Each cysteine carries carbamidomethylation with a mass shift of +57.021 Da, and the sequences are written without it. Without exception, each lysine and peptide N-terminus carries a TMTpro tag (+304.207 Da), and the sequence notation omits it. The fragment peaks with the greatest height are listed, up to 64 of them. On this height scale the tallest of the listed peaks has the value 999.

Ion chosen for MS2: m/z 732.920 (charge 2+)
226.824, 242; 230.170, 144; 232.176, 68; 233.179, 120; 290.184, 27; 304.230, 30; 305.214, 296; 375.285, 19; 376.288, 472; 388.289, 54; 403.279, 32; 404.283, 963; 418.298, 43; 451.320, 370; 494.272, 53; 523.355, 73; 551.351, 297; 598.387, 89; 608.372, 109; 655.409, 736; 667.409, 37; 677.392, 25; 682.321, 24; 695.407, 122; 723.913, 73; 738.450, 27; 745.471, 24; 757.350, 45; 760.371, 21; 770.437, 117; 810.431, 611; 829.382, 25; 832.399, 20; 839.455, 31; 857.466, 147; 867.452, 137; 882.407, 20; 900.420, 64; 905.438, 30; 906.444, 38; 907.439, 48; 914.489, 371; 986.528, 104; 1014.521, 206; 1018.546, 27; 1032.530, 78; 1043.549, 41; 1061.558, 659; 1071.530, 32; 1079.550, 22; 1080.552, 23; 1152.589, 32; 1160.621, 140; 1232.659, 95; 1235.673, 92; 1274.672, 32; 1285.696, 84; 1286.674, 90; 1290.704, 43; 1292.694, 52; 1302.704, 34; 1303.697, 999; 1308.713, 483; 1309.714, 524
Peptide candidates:
1. VFGSDGFK: 99%
Molecular formula: C56[13C]14H107N11[15N]4O18; Share of listed intensity explained: 60%; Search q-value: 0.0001; Organism: Bdellovibrio bacteriovorus; Observed mass: 1463.825 Da; Stretches of unproven order: none
Peak labels: 451.320: y1 | 598.387: y2 | 655.409: y3 | 770.437: y4 | 857.466: y5 | 914.489: y6 | 1061.558: y7 | 404.283: b1 | 551.351: b2 | 608.372: b3 | 695.407: b4 | 810.431: b5 | 867.452: b6 | 1014.521: b7 | 839.455: y5-H2O | 1043.549: y7-H2O | 677.392: b4-H2O | 376.288: a1 | 523.355: a2 | 667.409: a4 | 986.528: a7 | 723.913: precursor-H2O 2+ | 305.214: cleaved tag

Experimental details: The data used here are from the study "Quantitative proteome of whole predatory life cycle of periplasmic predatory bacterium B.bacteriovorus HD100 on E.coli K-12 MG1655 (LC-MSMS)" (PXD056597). The sample derives from Bdellovibrio bacteriovorus HD100. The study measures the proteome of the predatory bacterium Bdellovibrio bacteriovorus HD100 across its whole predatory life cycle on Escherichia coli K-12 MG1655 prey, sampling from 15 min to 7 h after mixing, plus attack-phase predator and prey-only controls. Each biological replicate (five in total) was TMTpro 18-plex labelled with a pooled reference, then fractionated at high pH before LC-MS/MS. Recorded for this sample: strain: HD100 and K-12 MG1655; material: cell pellet; genotype: wild type; medium: Ca/HEPES buffer. The protease used was trypsin. Mass spectrometer: Orbitrap Fusion Lumos.